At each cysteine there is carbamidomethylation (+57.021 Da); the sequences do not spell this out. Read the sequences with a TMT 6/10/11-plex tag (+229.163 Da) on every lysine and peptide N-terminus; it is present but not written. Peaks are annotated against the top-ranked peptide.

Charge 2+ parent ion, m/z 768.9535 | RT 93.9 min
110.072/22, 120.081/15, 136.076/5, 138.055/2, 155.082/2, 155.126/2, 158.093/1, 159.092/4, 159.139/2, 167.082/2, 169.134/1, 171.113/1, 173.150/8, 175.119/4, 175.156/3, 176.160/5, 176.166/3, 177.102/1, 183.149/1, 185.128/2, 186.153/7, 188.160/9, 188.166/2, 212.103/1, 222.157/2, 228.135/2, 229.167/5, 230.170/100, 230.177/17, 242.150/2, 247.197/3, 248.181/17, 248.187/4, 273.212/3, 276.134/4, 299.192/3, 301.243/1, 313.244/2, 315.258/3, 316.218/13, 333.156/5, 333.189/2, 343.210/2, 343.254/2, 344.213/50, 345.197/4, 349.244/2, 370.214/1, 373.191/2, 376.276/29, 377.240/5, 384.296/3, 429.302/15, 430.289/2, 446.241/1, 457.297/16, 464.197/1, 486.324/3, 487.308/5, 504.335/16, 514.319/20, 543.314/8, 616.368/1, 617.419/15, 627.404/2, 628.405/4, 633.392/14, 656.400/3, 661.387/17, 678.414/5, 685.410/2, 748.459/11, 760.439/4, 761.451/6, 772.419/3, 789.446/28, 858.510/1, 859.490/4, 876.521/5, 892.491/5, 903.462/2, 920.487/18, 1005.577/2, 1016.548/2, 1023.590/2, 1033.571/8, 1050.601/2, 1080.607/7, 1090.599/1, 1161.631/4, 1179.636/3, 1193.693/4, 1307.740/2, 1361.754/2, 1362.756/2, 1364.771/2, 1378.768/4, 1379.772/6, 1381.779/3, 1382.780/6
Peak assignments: 376.276 y1 | 504.335 y2 | 617.419 y3 | 748.459 y4 | 876.521 y5 | 1023.590 y6 | 1080.607 y7 | 1193.693 y8 | 344.213 b1 | 457.297 b2 | 514.319 b3 | 661.387 b4 | 789.446 b5 | 920.487 b6 | 1033.571 b7 | 1161.631 b8 | 487.308 y2-NH3 | 859.490 y5-NH3 | 772.419 b5-NH3 | 903.462 b6-NH3 | 1016.548 b7-NH3 | 316.218 a1 | 429.302 a2 | 486.324 a3 | 633.392 a4 | 761.451 a5 | 892.491 a6 | 1005.577 a7 | 760.439 precursor-NH3^2 | 171.113 LG internal | 242.150 LQ internal | 276.134 FQ internal | 333.156 GFQ internal | 373.191 QML internal | 446.241 LGFQ internal | 464.197 GFQM internal | 120.081 imm F | 230.170 tag ion
Peptide call: NLGFQMLQK
ID confidence: 99%
PTMs: only the fixed ones
Formula: C64[13C]8H119N15[15N]2O17S
Precursor mass error: +1.6 ppm
Cleavages seen: 8 of 8
From protein: SURP and G-patch domain-containing protein 2 (SUGP2, Q8IX01)
Position in protein: 1013-1021
Organism: Homo sapiens

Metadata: The sample was prepared from Homo sapiens. Experimental condition: run type: fraction series; material: cells; fraction: 8. Peptides were produced with trypsin as the protease. The peptide ions were fragmented by HCD; the mass spectrometer was Q Exactive HF.